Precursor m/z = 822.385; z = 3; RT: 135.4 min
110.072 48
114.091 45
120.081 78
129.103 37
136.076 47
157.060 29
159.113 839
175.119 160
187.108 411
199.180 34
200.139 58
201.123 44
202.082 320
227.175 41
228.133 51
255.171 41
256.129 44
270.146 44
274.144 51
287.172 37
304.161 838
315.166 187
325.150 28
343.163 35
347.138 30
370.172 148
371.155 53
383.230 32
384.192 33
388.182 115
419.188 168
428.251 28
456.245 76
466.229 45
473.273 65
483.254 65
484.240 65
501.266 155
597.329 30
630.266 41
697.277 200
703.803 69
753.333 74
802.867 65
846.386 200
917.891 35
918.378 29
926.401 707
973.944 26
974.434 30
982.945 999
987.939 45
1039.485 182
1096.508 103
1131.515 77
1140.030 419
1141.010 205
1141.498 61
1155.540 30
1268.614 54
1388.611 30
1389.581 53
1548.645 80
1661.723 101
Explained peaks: y1+ at 175.119, y2+ at 304.161, y3+ at 419.188, y5+ at 697.277, y10++ at 630.266, y11++ at 703.803, y12++ at 753.333, y13++ at 802.867, y14++ at 846.386, y15++ at 926.401, y16++ at 982.945, y17++ at 1039.485, y18++ at 1096.508, y19++ at 1140.030, b2+ at 187.108, b4+ at 388.182, b5+ at 501.266, y11-NH3+ at 1389.581, y15-NH3++ at 917.891, y16-H2O++ at 973.944, y16-NH3++ at 974.434, y19-NH3++ at 1131.515, b3-H2O+ at 256.129, b4-H2O+ at 370.172, b4-NH3+ at 371.155, b5-H2O+ at 483.254, b5-NH3+ at 484.240, b6-NH3+ at 597.329, a2+ at 159.113, a5+ at 473.273, int II-CO at 199.180, int NI-CO at 200.139, int SN at 202.082, int II at 227.175, int NI at 228.133, int SNI at 315.166, int C(cam)SV at 347.138, int SNII at 428.251, imm F at 120.081, imm Y at 136.076
Peptide call: SVSNIIC(cam)SVVFGSRFDYDDER (99%)
Mods: carbamidomethylation on C7
Molecular formula: C106H161N29O37S
Calculated monoisotopic mass: 2464.1329 Da
Matched intensity: 85%
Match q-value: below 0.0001
Species: Mus musculus

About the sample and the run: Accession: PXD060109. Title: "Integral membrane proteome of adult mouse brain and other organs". The sample analysed here came from Mus musculus. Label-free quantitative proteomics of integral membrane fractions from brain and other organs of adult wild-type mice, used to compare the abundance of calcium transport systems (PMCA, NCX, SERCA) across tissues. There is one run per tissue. Sample details: genotype: wild type; material: lung; extract: integral membrane fraction (carbonate-extracted); time: adult. Peptides were generated by digestion with trypsin.